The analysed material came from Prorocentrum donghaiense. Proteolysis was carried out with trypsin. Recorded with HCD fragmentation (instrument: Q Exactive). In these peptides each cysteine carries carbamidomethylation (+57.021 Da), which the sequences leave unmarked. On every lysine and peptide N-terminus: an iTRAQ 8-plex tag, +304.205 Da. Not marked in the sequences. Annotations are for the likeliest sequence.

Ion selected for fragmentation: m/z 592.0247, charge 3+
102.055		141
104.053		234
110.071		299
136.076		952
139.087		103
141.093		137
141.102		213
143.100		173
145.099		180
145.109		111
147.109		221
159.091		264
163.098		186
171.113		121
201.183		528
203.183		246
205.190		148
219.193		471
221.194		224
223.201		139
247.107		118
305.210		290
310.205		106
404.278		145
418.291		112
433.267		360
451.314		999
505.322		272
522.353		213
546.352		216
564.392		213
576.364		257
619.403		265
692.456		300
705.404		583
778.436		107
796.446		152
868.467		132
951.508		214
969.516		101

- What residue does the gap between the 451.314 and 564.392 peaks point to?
  The spacing comes out at 113.078. That corresponds to leucine or isoleucine (L/I), residue mass 113.084.

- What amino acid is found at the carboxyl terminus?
  The residue is lysine (K).

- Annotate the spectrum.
  y1 (451.314); y2 (564.392); y4 (692.456); b2 (505.322); b3 (576.364); b4 (705.404); b5 (868.467); b6 (969.516); b6-H2O (951.508); E immonium (102.055); Y immonium (136.076); whole tag (305.210)

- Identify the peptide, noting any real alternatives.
  TVAEYTLGALK
Confidence: 98%

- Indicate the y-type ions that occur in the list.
  y1, y2 and y4.